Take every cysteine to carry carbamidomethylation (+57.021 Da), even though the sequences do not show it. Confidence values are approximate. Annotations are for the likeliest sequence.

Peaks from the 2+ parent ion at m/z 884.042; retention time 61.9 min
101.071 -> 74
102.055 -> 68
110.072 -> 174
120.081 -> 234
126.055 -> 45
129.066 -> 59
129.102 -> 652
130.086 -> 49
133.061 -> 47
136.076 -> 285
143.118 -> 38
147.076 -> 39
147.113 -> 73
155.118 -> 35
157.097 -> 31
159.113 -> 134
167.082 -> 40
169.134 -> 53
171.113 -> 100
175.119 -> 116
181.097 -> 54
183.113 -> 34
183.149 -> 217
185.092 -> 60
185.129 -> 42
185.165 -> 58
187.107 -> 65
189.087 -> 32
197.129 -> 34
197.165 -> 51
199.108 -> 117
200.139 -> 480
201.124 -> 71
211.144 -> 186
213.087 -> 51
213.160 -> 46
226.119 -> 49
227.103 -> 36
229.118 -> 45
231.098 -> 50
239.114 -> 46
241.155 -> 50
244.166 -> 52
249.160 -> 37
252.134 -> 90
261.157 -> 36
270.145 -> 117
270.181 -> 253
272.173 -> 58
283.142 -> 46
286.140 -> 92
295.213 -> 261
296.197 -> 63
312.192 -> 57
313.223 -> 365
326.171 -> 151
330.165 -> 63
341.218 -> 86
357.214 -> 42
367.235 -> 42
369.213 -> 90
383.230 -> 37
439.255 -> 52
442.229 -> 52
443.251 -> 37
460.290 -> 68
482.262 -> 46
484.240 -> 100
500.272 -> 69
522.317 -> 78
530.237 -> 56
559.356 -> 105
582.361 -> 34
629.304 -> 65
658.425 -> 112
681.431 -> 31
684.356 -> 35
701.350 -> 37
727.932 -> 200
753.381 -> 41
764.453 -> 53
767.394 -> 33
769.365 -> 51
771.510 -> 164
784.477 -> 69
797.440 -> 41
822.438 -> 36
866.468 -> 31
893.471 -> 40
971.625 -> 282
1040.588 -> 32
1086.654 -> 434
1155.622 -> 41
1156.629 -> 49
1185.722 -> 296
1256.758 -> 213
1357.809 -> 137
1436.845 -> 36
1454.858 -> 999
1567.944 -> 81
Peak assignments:
y1	175.119
y4	460.290
y5	559.356
y6	658.425
y7	771.510
y9	971.625
y10	1086.654
y11	1185.722
y12	1256.758
y13	1357.809
y14	1454.858
y14++	727.932
y15	1567.944
y15++	784.477
b2	200.139
b3	313.223
b6	582.361
b7	681.431
y14-H2O	1436.845
b2-NH3	183.113
b3-H2O	295.213
b3-NH3	296.197
b9-NH3	866.468
internal AV-CO	143.118
internal AV	171.113
internal PT-H2O	181.097
internal LP-CO	183.149
internal LA	185.129
internal LV-CO	185.165
internal PT	199.108
internal SL	201.124
internal LP	211.144
internal LV	213.160
internal PTA-H2O	252.134
internal PTA	270.145
internal AVD	286.140
internal LPT	312.192
internal PTAV	369.213
internal LPTA	383.230
internal PTAVD	484.240
Possible identities:
- AKLPTAVDSLLVVTLAR, 0.99
Theoretical neutral mass: 1766.0666 Da | Matched intensity: 58% | Bond coverage: 12 of 16 | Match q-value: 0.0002

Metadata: Digestion of the proteins employed trypsin. Tandem mass spectra were obtained on Q Exactive HF-X.